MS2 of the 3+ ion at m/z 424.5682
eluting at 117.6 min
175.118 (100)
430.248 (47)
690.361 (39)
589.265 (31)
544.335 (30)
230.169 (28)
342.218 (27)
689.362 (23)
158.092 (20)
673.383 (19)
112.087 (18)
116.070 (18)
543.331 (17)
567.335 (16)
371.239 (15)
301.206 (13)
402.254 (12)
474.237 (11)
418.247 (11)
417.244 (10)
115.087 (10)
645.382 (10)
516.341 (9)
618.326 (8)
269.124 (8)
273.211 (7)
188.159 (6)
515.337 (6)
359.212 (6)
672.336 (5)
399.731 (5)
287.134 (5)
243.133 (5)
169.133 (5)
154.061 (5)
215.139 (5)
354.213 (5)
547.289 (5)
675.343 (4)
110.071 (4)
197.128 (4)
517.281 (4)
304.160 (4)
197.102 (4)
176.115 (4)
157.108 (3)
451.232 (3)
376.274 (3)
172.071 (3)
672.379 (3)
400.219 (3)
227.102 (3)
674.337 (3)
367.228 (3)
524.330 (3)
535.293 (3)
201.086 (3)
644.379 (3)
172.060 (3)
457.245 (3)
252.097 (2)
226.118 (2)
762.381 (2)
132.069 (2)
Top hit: (tmt)-EDDVGRPVR
Estimated probability: 99%
Runners-up: nothing close
Modifications: a TMT 6/10/11-plex tag on the N-terminus
Elemental formula: C50[13C]4H91N16[15N]O18
Precursor error: -0.4 ppm
Cleavages seen: 5 of 8
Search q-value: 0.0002
Protein: Uncharacterized protein (CHLRE_15g640000v5, A0A2K3CWN0)
Protein's organism: Chlamydomonas reinhardtii
Observed mass: 1270.683 Da
Residues the ladder does not order: V4-R6, P7-V8
Peak labels: 112.09: R-NH3 immonium, 157.11: y1-H2O+, 158.09: y1-NH3+, 175.12: y1+, 230.17: cleaved tag, 342.22: y6++, 354.21: y3-NH3+, 359.21: b1+, 371.24: y3+, 399.73: y7++, 451.23: b6++, 457.25: y8++, 474.24: b2+, 567.34: y5-NH3+, 589.27: b3+

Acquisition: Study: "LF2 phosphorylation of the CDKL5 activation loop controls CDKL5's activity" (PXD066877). The sample under study is from Chlamydomonas reinhardtii. The sample: method: TMT 6-plex, Q Exactive Plus. The proteins underwent trypsin digestion. These are HCD spectra.